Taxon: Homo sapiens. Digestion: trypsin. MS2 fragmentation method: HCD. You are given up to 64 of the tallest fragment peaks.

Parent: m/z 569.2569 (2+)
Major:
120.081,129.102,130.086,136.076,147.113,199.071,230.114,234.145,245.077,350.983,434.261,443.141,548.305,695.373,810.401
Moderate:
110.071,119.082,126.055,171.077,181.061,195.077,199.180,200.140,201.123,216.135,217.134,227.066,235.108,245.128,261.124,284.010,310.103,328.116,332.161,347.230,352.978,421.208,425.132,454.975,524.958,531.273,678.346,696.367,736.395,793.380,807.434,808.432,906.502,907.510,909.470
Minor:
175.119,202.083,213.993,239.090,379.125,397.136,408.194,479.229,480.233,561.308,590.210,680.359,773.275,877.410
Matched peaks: 120.08 imm. F, 129.10 y1-H2O, 130.09 y1-NH3, 147.11 y1, 171.08 a2, 181.06 b2-H2O, 199.07 b2, 201.12 int(SL), 202.08 int(NS), 216.14 y2-H2O, 227.07 int(ED-H2O), 234.15 y2, 245.08 int(ED), 310.10 b3-H2O, 328.12 b3, 347.23 y3, 425.13 b4-H2O, 434.26 y4, 443.14 b4, 531.27 y5-NH3, 548.31 y5, 590.21 b5, 678.35 y6-NH3, 695.37 y6, 773.28 b7-H2O, 793.38 y7-NH3, 810.40 y7
Leading candidate: (-17.03)-QSEDFNSLSK, 99%
Modifications: cyclisation to pyroglutamate on the N-terminus
Molecular formula: C48H72N12O20
Precursor error: +0.6 ppm
Intensity explained: 60%
Backbone bonds with an ion: 8 of 9
From protein: Kelch-like protein 25 (KLHL25, Q9H0H3)
Location: 181-190
Neutral mass: 1136.499 Da